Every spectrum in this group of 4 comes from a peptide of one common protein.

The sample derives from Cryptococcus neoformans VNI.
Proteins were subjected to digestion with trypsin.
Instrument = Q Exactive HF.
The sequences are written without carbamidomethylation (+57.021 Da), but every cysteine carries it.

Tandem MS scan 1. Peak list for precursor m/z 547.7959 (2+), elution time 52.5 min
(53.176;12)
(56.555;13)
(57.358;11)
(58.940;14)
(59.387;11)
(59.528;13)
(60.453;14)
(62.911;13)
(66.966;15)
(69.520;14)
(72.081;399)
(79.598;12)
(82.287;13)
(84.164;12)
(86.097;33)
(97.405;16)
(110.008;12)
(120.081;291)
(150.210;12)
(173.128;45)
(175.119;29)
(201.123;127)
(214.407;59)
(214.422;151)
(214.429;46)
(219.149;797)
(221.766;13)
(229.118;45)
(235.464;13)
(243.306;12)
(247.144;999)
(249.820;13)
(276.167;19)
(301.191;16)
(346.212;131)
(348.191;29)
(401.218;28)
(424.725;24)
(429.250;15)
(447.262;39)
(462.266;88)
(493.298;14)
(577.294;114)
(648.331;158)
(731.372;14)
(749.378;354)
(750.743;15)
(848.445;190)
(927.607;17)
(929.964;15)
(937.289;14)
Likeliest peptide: VFVTADSVTR 99%
Assignments:
m/z 247.144: b2
m/z 219.149: a2
m/z 72.081: Imm-V
m/z 749.378: y7
m/z 120.081: Imm-F
m/z 848.445: y8
m/z 648.331: y6
m/z 346.212: b3
m/z 201.123: internal-VT
m/z 577.294: y5
m/z 462.266: y4
m/z 173.128: internal-VT-CO
m/z 447.262: b4
m/z 348.191: internal-FVT
m/z 175.119: y1
m/z 424.725: y8²⁺
m/z 276.167: y2
m/z 429.250: b4-H2O
m/z 731.372: y7-H2O

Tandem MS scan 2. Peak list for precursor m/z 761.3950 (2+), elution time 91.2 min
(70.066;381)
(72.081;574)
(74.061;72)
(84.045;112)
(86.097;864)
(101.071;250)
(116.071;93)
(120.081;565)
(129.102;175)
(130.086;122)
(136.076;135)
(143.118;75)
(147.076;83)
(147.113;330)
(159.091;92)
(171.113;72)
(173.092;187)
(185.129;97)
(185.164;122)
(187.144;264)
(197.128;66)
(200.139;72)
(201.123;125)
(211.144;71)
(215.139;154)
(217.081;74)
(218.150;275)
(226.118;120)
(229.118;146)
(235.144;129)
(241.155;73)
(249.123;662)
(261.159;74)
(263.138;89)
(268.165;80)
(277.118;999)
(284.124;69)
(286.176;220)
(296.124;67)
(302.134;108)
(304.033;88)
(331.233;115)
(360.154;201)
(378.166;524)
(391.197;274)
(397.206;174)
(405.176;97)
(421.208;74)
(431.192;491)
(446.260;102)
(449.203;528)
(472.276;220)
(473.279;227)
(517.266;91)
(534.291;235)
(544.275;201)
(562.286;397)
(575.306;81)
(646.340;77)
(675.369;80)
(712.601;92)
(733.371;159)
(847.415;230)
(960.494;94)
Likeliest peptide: FETAILNSAEDIAK 99%
Assignments:
m/z 277.118: b2
m/z 86.097: Imm-L/I
m/z 249.123: a2
m/z 120.081: Imm-F
m/z 449.203: b4
m/z 378.166: b3
m/z 431.192: b4-H2O
m/z 562.286: b5
m/z 147.113: y1
m/z 218.150: y2
m/z 534.291: a5
m/z 847.415: y8
m/z 286.176: internal-TAI
m/z 544.275: b5-H2O
m/z 360.154: b3-H2O
m/z 173.092: internal-TA
m/z 129.102: y1-H2O
m/z 733.371: y7
m/z 229.118: internal-DI
m/z 201.123: y2-NH3
m/z 130.086: y1-NH3
m/z 331.233: y3
m/z 84.045: Imm-E-H2O
m/z 302.134: internal-ETA
m/z 446.260: y4
m/z 185.129: internal-AI
m/z 960.494: y9
m/z 575.306: y5
m/z 268.165: internal-TAI-H2O
m/z 675.369: b6
m/z 646.340: y6
m/z 421.208: a4
m/z 74.061: Imm-T
m/z 200.139: y2-H2O
m/z 284.124: internal-ETA-H2O

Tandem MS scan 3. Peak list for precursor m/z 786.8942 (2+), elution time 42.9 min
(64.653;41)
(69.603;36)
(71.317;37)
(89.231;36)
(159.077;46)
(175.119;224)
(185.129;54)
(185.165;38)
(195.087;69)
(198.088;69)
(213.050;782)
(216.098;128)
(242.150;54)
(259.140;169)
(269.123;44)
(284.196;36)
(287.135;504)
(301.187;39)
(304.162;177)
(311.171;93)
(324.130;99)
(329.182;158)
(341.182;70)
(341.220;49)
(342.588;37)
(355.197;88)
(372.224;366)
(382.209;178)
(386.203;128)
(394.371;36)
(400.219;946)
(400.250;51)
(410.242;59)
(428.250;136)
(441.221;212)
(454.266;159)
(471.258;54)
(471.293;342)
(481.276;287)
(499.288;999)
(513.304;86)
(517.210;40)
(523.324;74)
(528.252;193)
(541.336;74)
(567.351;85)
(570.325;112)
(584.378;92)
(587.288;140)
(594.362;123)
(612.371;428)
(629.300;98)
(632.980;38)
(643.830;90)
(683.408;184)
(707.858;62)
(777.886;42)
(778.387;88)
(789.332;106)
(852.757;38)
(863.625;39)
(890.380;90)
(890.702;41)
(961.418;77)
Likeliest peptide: ASGALVLATCTSHER 99%
Assignments:
m/z 499.288: b6
m/z 400.219: b5
m/z 287.135: b4
m/z 612.371: b7
m/z 372.224: a5
m/z 471.293: a6
m/z 481.276: b6-H2O
m/z 175.119: y1
m/z 441.221: y3
m/z 528.252: y4
m/z 683.408: b8
m/z 382.209: b5-H2O
m/z 304.162: y2
m/z 259.140: a4
m/z 329.182: internal-SGAL
m/z 587.288: y10²⁺
m/z 216.098: b3
m/z 594.362: b7-H2O
m/z 789.332: y6
m/z 629.300: y5
m/z 584.378: a7
m/z 643.830: y11²⁺
m/z 890.380: y7
m/z 778.387: precursor-NH3²⁺
m/z 961.418: y8
m/z 198.088: b3-H2O
m/z 707.858: y13²⁺
m/z 242.150: internal-GAL
m/z 185.129: internal-AL
m/z 341.220: internal-GALV
m/z 159.077: b2
m/z 269.123: b4-H2O
m/z 777.886: precursor-H2O²⁺
m/z 284.196: internal-ALV

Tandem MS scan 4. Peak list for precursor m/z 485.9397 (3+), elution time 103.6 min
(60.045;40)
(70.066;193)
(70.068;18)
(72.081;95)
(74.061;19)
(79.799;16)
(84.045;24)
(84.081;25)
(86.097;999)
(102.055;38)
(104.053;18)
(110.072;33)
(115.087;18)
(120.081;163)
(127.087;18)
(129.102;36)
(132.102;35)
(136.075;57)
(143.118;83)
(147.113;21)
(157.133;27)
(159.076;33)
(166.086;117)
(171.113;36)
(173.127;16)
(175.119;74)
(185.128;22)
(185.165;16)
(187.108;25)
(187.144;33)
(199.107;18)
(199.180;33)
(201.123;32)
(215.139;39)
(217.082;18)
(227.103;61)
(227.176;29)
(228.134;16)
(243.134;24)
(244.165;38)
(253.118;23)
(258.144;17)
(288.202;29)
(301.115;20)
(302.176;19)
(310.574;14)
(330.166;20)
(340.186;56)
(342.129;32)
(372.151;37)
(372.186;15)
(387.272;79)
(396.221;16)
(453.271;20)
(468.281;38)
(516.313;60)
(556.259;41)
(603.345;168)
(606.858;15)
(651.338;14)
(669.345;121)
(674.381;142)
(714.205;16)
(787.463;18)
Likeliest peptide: ITDPELLASEVIR 99%
Assignments:
m/z 86.097: Imm-L/I
m/z 70.066: Imm-P
m/z 603.345: y5
m/z 674.381: y6
m/z 669.345: b6
m/z 72.081: Imm-V
m/z 387.272: y3
m/z 175.119: y1
m/z 227.103: internal-PE
m/z 516.313: y4
m/z 340.186: internal-PEL
m/z 556.259: b5
m/z 60.045: Imm-S
m/z 215.139: b2
m/z 102.055: Imm-E
m/z 187.144: a2
m/z 199.180: internal-LL-CO
m/z 159.076: internal-AS
m/z 342.129: internal-DPE
m/z 288.202: y2
m/z 227.176: internal-LL
m/z 157.133: internal-LA-CO
m/z 84.045: Imm-E-H2O
m/z 243.134: internal-EL
m/z 185.128: internal-LA
m/z 453.271: internal-PELL
m/z 330.166: b3
m/z 74.061: Imm-T
m/z 302.176: y5²⁺
m/z 787.463: y7
m/z 199.107: internal-PE-CO
m/z 217.082: internal-TD
m/z 651.338: b6-H2O

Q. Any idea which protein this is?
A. Probable phosphatase HAD1 (HAD1, J9VX38).

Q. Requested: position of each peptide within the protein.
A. ITDPELLASEVIR (110-122), FETAILNSAEDIAK (123-136), VFVTADSVTR (194-203), ASGALVLATCTSHER (240-254).

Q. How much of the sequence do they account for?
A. They cover 52 of 411 residues (13%).